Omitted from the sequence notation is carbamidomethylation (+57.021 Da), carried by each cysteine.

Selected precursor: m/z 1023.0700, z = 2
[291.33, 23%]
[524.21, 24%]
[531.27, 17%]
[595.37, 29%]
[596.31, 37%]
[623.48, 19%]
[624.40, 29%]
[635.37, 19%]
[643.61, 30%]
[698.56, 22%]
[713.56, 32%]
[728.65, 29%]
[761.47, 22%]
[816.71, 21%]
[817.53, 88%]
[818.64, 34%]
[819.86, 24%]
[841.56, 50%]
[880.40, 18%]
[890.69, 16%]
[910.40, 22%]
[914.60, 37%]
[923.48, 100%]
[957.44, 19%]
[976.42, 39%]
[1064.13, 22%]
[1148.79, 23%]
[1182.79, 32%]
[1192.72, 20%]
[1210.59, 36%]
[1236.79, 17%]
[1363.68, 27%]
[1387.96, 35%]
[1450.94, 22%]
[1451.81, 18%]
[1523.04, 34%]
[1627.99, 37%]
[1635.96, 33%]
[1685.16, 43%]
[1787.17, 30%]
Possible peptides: {"ISPLLASQSMSIGTQIGTLK": "90%"}
PTMs: none; Calculated mass: 2044.1238 Da; Intensity explained: 44%; Backbone bonds with an ion: 9 of 19; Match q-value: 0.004
Marked peaks: 524.21 -> b5; 531.27 -> y5; 595.37 -> b6; 761.47 -> y15(2+); 817.53 -> y8; 818.64 -> y8 isotope; 880.40 -> b9-NH3; 923.48 -> y18(2+); 1148.79 -> y11; 1210.59 -> b12-H2O; 1363.68 -> y13; 1450.94 -> y14; 1451.81 -> y14 isotope; 1627.99 -> b16; 1685.16 -> b17

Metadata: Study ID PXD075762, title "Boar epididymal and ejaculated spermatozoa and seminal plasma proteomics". The sample under study is from Sus scrofa domesticus. Experimental condition: strain: Pietrain; material: epididymal spermatozoa; health: mature fertile; fraction: gel band 15; extract: SDS extraction, SDS-PAGE in-gel tryptic digest. Enzyme used for proteolysis: trypsin. Spectra were acquired by CID fragmentation; the instrument was LTQ Orbitrap Velos. Fragments were measured at unit resolution, so match them within 0.5 m/z.